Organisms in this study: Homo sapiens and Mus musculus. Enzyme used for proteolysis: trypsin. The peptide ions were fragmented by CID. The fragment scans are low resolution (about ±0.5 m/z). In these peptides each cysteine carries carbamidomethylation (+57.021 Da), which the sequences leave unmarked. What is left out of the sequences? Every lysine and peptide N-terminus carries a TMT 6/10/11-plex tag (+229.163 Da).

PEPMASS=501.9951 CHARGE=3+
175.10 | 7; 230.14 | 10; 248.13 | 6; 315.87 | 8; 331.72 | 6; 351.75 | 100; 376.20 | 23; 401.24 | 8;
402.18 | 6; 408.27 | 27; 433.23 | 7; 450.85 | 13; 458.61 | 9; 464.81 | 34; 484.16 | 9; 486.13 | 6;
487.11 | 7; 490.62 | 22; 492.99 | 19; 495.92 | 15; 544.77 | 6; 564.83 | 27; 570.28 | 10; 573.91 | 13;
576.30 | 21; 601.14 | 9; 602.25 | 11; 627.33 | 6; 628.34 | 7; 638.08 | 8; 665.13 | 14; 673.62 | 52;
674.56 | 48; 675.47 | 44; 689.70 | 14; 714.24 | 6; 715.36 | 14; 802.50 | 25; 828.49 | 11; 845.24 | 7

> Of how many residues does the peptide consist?
A total of 7 residues.

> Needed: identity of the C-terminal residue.
Lysine [K].

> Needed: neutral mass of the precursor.
1502.963 Da, from (m/z − 1.00728) × 3.

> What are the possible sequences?
KDLLAEK (0.90)

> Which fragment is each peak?
y1: 376.20
y3: 576.30
y5: 802.50
b2++: 351.75
b3++: 408.27
b4++: 464.81
b6++: 564.83
p-H2O+++: 495.92

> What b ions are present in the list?
b2, b3, b4 and b6.

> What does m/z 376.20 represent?
m/z 376.20, ion y1, the last residue (K), charge 1+.

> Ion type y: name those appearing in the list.
y1, y3 and y5.